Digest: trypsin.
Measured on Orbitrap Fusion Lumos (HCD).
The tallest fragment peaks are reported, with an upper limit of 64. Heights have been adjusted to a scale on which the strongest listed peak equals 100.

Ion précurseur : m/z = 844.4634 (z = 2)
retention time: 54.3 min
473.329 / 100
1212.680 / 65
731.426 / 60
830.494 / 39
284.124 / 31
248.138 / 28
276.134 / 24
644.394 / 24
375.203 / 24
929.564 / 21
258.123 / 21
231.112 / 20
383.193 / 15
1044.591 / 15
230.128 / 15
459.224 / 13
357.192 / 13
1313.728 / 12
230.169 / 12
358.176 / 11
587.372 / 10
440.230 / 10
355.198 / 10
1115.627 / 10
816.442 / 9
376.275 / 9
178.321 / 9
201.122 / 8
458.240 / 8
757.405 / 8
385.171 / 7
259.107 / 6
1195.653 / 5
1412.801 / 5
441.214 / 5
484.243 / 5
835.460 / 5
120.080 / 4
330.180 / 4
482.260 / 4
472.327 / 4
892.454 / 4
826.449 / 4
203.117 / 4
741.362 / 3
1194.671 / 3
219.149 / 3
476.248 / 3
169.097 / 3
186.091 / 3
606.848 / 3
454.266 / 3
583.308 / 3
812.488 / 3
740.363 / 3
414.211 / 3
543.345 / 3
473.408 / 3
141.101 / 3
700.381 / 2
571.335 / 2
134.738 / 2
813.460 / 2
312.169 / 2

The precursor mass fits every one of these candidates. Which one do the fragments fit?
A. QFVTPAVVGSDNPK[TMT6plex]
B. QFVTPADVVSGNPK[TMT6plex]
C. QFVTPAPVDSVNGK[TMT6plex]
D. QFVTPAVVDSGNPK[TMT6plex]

Answer: B
Number of matched b and y ions: 12 for A, 16 for B, 10 for C and 14 for D.

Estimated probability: 99%
Ion assignments:
ion	m/z
immonium F	120.08
int PA-CO	141.10
int PA	169.10
int VT	201.12
tag ion	230.17
a2	248.14
b2-H2O	258.12
b2-NH3	259.11
b2	276.13
int PAD	284.12
b3-H2O	357.19
b3-NH3	358.18
b3	375.20
y1	376.28
int PADV	383.19
int TPAD	385.17
b4-H2O	458.24
b4-NH3	459.22
y2	473.33
b4	476.25
int PADVV	482.26
y3	587.37
y10²⁺	606.85
y4	644.39
y5	731.43
b7-H2O	741.36
y6-H2O	812.49
y6	830.49
precursor-H2O²⁺	835.46
y7	929.56
y8	1044.59
y9	1115.63
y10-H2O	1194.67
y10-NH3	1195.65
y10	1212.68
y11	1313.73
y12	1412.80